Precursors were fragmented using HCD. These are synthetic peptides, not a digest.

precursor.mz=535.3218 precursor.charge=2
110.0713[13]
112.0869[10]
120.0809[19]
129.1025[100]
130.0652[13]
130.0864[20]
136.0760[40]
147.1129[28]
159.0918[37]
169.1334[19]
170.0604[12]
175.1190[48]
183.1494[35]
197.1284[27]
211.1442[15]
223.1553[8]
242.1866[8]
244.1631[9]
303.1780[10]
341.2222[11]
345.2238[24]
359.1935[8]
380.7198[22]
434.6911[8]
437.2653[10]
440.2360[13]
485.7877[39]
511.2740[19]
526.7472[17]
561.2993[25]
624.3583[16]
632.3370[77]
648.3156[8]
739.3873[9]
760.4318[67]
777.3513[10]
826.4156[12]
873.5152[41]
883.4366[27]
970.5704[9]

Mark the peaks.
175.1190 (y1 +R), 345.2238 (y3 +VA), 561.2993 (y5 +TD), 632.3370 (y6 +A), 760.4318 (y7 +K), 380.7198 (y7++), 873.5152 (y8 +L), 437.2653 (y8++), 970.5704 (y9 +P), 485.7877 (y9++), 197.1284 (b2 +VP), 169.1334 (a2), 183.1494 (int. PL-CO), 211.1442 (int. PL), 242.1866 (int. LK), 112.0869 (imm(R-NH3))

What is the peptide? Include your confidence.
VPLKATDVAR, firm

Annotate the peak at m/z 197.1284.
That peak, m/z 197.1284, is b2: the first 2 residues (VP), charge 1+.